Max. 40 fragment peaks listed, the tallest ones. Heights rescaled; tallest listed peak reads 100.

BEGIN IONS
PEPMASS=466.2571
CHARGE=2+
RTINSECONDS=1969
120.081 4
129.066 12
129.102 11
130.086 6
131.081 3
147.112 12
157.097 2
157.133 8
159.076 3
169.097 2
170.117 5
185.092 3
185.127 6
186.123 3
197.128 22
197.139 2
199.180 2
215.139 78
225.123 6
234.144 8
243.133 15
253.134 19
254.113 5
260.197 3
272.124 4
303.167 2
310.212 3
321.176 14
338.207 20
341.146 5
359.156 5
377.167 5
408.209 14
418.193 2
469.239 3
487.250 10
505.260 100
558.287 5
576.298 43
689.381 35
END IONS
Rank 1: EILAPSSSK [very high, 99%]
Modifications: none
Elemental formula: C40H70N10O15
Theoretical neutral mass: 930.5022 Da
Precursor error: -2.8 ppm
Share of listed intensity explained: 85%
Bond coverage: 7 of 8
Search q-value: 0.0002
Interpreted peaks:
129.10 y1-H2O
130.09 y1-NH3
147.11 y1
157.10 int PS-CO
157.13 int LA-CO
169.10 int AP
185.09 int PS
185.13 int LA
215.14 a2
225.12 b2-H2O
234.14 y2
243.13 b2
253.13 y5++
254.11 int PSS-H2O
272.12 int PSS
303.17 y3-H2O
321.18 y3
338.21 b3-H2O
359.16 int PSSS
408.21 y4
487.25 y5-H2O
505.26 y5
558.29 y6-H2O
576.30 y6
689.38 y7

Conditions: This one is from Marchantia polymorpha. Cleavage enzyme: trypsin. Instrument = Orbitrap Exploris 480; fragmentation = HCD.